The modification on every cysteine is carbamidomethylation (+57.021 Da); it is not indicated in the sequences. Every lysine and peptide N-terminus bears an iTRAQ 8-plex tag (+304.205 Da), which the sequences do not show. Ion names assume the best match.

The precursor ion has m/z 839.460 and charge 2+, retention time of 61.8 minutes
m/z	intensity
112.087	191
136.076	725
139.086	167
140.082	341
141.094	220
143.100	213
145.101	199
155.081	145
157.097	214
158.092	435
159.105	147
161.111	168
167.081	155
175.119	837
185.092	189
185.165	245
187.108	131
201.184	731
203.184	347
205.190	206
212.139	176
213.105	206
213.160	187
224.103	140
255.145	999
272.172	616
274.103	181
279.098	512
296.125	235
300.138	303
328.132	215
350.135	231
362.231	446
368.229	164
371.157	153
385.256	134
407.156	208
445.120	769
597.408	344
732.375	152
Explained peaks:
175.12 → y1 +R
272.17 → y2 +P
385.26 → y3 +L
597.41 → y5 +VI
362.23 → b1 +G
732.38 → b5
158.09 → y1-NH3
255.15 → y2-NH3
368.23 → y3-NH3
274.10 → SEG internal
350.14 → AYD internal
371.16 → PSEG internal
407.16 → GAYD internal
112.09 → R-NH3 immonium
136.08 → Y immonium
Match: GPSEGAYDVILPR
Est. probability: 99%
Runners-up: none found
Modifications: only the fixed ones | Molecular formula: C68[13C]7H120N19[15N]O23 | Theoretical neutral mass: 1676.9040 Da | Matched intensity: 47% | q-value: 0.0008 | Protein: G-protein coupled receptor family C group 5 member C (Gprc5c, Q3KRC4) | Position in protein: 380-392 | Neutral mass: 1676.905 Da | Order taken from the database: P2-G5, A6-D8, V9-I10

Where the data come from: Species sampled: Rattus rattus. Conditions of this sample: material: INS-1E insulinoma cells; strain: INS-1E. Proteolysis was carried out with trypsin. Instrument: LTQ Orbitrap Velos; fragmentation: HCD.